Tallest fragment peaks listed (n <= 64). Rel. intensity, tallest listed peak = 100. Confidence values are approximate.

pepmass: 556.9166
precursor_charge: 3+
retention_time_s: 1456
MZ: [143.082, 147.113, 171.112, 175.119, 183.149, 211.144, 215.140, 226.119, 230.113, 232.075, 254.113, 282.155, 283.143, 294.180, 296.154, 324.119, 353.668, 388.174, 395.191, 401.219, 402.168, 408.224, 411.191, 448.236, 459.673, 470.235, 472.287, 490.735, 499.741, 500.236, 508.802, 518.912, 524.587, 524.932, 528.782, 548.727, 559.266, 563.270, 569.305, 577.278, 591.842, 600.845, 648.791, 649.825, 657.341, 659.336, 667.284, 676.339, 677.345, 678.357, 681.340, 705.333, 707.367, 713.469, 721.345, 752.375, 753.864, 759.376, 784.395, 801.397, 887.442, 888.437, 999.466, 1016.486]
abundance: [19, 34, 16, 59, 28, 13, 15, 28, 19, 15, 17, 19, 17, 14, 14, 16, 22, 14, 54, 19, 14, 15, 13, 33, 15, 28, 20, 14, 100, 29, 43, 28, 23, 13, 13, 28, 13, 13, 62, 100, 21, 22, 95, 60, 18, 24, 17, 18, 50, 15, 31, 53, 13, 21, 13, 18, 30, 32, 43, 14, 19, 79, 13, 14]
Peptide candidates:
1) RVHS(ph)ENNAC(cam)INFK | 90%
Modifications: phosphorylation on S4 and carbamidomethylation on C9
Molecular formula: C66H106N23O24PS
Monoisotopic mass: 1667.7239 Da
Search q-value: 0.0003
Protein match: Cyclin-dependent kinase 14 (Cdk14, O35495)
Residues: 92-104
Organism: Mus musculus
Stretches of unproven order: R1-E5, C9-I10
Identified fragments: 147.113 y1, 294.180 y2, 296.154 b5-H3PO4²⁺, 408.224 y3, 490.735 y8²⁺, 681.340 y5, 752.375 y6

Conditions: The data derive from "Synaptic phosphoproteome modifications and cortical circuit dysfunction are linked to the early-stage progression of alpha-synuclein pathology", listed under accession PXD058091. The material is from Mus musculus. Experimental condition: strain: C57; material: sensorimotor cortex homogenate; treatment: alpha-synuclein preformed fibrils; time: 3 months post-injection; extract: phosphopeptide enrichment (PolyMAC). Protease used: trypsin. Instrument: Orbitrap Fusion Lumos; fragmentation: HCD.